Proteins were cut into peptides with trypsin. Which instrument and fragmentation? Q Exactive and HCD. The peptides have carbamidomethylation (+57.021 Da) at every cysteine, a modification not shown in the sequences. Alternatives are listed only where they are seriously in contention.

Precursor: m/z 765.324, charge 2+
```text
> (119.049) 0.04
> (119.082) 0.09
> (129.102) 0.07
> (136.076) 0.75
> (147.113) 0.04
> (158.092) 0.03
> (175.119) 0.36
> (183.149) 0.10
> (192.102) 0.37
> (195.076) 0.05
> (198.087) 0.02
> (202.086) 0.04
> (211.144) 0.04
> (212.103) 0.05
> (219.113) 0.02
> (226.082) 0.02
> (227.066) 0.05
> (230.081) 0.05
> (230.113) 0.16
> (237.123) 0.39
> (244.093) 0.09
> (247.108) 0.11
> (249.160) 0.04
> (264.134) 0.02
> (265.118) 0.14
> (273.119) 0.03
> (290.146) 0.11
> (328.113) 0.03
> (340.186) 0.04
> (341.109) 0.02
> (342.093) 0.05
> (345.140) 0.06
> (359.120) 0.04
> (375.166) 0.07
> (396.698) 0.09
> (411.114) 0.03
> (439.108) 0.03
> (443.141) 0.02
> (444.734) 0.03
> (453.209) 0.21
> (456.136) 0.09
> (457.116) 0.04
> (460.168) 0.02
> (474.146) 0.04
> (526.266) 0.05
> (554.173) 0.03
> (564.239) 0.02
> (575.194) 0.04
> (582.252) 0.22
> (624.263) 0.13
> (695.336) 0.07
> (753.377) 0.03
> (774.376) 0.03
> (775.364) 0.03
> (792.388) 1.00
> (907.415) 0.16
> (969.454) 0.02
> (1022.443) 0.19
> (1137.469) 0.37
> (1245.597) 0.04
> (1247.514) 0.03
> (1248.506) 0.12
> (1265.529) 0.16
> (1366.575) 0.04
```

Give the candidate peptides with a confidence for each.
#1 YTQDDDPIEYDR, secure, 99%

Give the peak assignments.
{"792.388": "y6", "136.076": "Imm-Y", "237.123": "a2", "1137.469": "y9", "175.119": "y1", "582.252": "y4", "453.209": "y3", "1022.443": "y8", "907.415": "y7", "230.113": "internal-TQ", "1265.529": "y10", "265.118": "b2", "624.263": "y10-H2O^2", "1248.506": "y10-NH3", "247.108": "b2-H2O", "290.146": "y2", "183.149": "internal-PI-CO", "244.093": "internal-QD", "396.698": "y6^2", "375.166": "b3-H2O", "695.336": "y5", "345.140": "internal-TQD", "212.103": "internal-TQ-H2O", "474.146": "internal-QDDD", "340.186": "internal-PIE", "1366.575": "y11", "211.144": "internal-PI", "359.120": "internal-QDD", "1247.514": "y10-H2O", "158.092": "y1-NH3", "774.376": "y6-H2O", "273.119": "y2-NH3", "328.113": "internal-DDP", "775.364": "y6-NH3", "460.168": "internal-TQDD", "564.239": "y4-H2O", "443.141": "internal-DDDP"}

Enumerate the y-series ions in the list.
y1, y2, y3, y4, y5, y6, y7, y8, y9, y10 and y11.

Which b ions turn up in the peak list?
b2.